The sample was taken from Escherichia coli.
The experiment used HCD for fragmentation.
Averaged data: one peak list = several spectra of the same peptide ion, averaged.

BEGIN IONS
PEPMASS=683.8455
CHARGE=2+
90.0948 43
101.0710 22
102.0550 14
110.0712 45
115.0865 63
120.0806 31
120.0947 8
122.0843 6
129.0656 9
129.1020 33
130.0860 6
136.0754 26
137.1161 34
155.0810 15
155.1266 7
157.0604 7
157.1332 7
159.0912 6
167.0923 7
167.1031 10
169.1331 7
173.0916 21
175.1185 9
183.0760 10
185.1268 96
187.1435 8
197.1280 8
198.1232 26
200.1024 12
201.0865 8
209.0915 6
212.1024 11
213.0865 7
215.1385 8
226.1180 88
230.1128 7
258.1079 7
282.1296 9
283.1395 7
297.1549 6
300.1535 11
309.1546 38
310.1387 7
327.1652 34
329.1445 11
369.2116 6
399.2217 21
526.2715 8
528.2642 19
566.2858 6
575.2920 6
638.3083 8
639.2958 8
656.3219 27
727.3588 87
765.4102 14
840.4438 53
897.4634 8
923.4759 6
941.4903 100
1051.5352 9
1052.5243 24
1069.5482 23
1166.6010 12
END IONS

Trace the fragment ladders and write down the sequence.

The 2+ precursor at m/z 683.8455 corresponds to a neutral mass of 1365.676 Da.

y ions: C-terminus first, starting mass water plus a proton (19.018):
y1 185.1268: +166.1090 = R(+10.01)
y2 300.1535: +115.0267 = D
y3 399.2217: +99.0682 = V
y4 528.2642: +129.0425 = E
y5 656.3219: +128.0577 = Q
y6 727.3588: +71.0369 = A
y7 840.4438: +113.0850 = L/I
y8 941.4903: +101.0465 = T
y9 1069.5482: +128.0579 = Q
y10 1166.6010: +97.0528 = P
Beyond the last y ion, up to the whole peptide (MH+): 200.08 = a mass that would fit A + E

The steps fix [200.08]PQTLAQEVDR[Label:13C(6)15N(4)], where a mass stands for residues that they leave open. Read L as L or I.

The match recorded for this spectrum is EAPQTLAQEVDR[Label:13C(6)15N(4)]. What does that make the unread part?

The gap of 200.08 is EA, calculated 200.080.
Its calculated mass is 1365.676 Da, and the precursor gives 1365.676.

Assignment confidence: very high, 99%
Peak labels: 101.0710 Q immonium | 102.0550 a1 | 173.0916 a2 | 183.0760 b2-18 | 185.1268 y1 | 187.1435 int. TL-28 | 197.1280 int. TL-18 | 198.1232 int. PQ-28 | 200.1024 int. AQ | 201.0865 b2 | 212.1024 int. QT-18 | 215.1385 int. TL | 226.1180 int. PQ | 230.1128 int. QT | 258.1079 int. QE | 297.1549 int. APQ | 300.1535 y2 | 309.1546 int. PQT-18 | 327.1652 int. PQT | 329.1445 int. AQE | 399.2217 y3 | 526.2715 y9-18^2 | 528.2642 y4 | 575.2920 y10-17^2 | 638.3083 y5-18 | 639.2958 y5-17 | 656.3219 y5 | 727.3588 y6 | 840.4438 y7 | 923.4759 y8-18 | 941.4903 y8 | 1051.5352 y9-18 | 1052.5243 y9-17 | 1069.5482 y9 | 1166.6010 y10